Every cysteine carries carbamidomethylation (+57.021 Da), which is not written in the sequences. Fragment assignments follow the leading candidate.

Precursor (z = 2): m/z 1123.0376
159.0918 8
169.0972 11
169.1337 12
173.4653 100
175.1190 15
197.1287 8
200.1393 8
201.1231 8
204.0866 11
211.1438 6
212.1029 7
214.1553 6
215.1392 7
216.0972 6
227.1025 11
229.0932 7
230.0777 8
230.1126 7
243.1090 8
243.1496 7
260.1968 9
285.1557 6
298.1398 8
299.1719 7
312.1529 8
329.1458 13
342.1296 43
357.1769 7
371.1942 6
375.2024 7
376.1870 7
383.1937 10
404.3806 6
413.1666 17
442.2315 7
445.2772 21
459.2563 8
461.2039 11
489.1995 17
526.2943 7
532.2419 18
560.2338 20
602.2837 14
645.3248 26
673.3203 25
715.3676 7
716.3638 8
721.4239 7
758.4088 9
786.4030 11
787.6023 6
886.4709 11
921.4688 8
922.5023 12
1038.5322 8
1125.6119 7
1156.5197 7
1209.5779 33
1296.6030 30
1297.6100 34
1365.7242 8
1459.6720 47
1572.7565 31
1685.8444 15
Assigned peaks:
260.20 y(2) +LK
445.28 y(4) +NA
721.42 y(6) +YL
922.50 y(8) +SN
1209.58 y(11) +GDD
1296.60 y(12) +S
1459.67 y(13) +Y
1572.76 y(14) +L
1685.84 y(15) +L
169.10 b(2) +AP
298.14 b(3) +E
413.17 b(4) +D
560.23 b(5) +F
673.32 b(6) +L
786.40 b(7) +L
532.24 a(5)
645.32 a(6)
758.41 a(7)
299.17 int LNA
342.13 int PED
376.19 int DFL
489.20 int PEDF
602.28 int PEDFL
715.37 int PEDFLL
1297.61 y(12) 13C
Peptide: APEDFLLYSGDDSNYLNALK - 0.99
Modified residues: none | Calculated mass: 2244.0586 Da | Intensity explained: 54% | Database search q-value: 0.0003 | Stretches of unproven order: A1-P2, G10-D12, S13-N14, Y15-L16, N17-A18, L19-K20

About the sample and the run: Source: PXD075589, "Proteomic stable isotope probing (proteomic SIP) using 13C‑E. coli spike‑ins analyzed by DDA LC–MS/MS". Benchmarking of proteomic stable isotope probing: peptides from E. coli grown with defined 13C enrichment (2%, 5%, 50%) were spiked into mouse fecal microbiome peptides at 10:1 or 100:1 ratios, in triplicate. The aim was to assess detection and atom% quantification of labeled peptides in a complex community background. Sample details: organism: mouse gut microbiome with Escherichia coli spike-in; material: feces peptides spiked with E. coli peptides; treatment: 13C-labeled E. coli peptide spike-in; dose: 2 atom% 13C. The enzyme used for digestion was trypsin. MS instrument: Orbitrap Fusion | fragmentation: HCD.